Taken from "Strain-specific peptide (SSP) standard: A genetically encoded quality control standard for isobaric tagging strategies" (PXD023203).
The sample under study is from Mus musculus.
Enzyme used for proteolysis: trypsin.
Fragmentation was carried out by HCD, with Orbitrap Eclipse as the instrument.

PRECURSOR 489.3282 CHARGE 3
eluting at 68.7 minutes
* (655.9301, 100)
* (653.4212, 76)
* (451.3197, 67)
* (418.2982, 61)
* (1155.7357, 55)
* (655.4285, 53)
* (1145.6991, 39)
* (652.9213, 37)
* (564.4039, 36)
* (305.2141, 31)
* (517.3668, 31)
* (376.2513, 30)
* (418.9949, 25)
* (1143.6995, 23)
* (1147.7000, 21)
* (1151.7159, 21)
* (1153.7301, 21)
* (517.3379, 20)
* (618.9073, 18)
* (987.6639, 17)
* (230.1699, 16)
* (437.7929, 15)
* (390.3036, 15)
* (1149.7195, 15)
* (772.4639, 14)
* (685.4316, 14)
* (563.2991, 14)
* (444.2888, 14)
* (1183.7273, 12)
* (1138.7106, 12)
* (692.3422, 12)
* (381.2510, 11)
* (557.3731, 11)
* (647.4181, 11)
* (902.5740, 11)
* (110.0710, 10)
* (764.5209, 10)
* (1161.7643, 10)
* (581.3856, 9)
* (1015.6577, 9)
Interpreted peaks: 451.3197 y1+ +K[+304.2071]; 564.4039 y2+ +L; 764.5209 y4+ +SL; 902.5740 b5+; 1015.6577 b6+ +L; 557.3731 b2-NH3+; 685.4316 b3-NH3+; 772.4639 b4-NH3+; 987.6639 a6+; 305.2141 tag ion
Proposed sequence: [+304.2071]-RLQSLLK[+304.2071]
Confidence: good
PTMs: a TMTpro tag on the N-terminus and a TMTpro tag on K7; Molecular formula: C54[13C]14H122N14[15N]4O16; Calculated mass: 1464.9637 Da; Mass error: -0.7 ppm; Bond coverage: 3 of 6; Stretches of unproven order: R1-Q3, S4-L5